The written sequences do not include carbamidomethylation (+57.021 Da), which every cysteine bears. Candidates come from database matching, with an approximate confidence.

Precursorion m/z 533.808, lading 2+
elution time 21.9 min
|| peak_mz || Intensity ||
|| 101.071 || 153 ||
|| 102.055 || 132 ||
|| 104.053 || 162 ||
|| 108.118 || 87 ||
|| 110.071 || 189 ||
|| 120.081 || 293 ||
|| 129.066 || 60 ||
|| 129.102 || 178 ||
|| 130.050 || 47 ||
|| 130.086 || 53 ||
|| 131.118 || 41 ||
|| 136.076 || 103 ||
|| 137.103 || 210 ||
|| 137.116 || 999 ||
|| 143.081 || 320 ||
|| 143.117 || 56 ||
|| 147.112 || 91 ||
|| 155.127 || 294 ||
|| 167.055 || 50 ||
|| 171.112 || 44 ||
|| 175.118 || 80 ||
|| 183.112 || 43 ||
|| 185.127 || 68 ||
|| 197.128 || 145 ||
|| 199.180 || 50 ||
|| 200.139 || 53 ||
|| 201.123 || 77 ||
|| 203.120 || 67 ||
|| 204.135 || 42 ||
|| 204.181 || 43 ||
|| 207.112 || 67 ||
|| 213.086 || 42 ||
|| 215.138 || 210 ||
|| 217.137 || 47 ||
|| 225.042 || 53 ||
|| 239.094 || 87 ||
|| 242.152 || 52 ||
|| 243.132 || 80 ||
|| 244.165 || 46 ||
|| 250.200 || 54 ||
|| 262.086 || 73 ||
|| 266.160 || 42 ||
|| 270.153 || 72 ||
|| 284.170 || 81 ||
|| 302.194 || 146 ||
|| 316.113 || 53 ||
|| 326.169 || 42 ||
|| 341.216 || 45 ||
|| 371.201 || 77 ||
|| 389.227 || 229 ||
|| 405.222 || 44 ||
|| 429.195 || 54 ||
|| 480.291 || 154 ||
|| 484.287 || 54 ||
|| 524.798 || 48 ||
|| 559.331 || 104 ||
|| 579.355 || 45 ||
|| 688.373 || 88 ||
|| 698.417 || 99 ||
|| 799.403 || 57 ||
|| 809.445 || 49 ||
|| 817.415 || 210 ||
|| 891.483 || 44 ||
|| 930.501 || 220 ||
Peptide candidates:
1. K[Label:13C(6)15N(2)]LEEGISFK[Label:13C(6)15N(2)], probability 99%
PTMs: a heavy SILAC label on K1 and a heavy SILAC label on K9
Formula: C36[13C]12H79N7[15N]4O15
Calculated mass: 1065.6041 Da
Intensity explained: 42%
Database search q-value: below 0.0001
Peaks accounted for: 102.06 imm E | 120.08 imm F | 137.12 y1-18 | 155.13 y1 | 250.20 b2 | 302.19 y2 | 316.11 int. EEG | 389.23 y3 | 429.20 int. LEEG | 524.80 precursor-18(2+) | 559.33 y5 | 688.37 y6 | 799.40 y7-18 | 817.42 y7 | 930.50 y8

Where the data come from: The sample was obtained from Homo sapiens. Enzyme used for proteolysis: trypsin. Mass spectrometer Q Exactive, fragmentation HCD.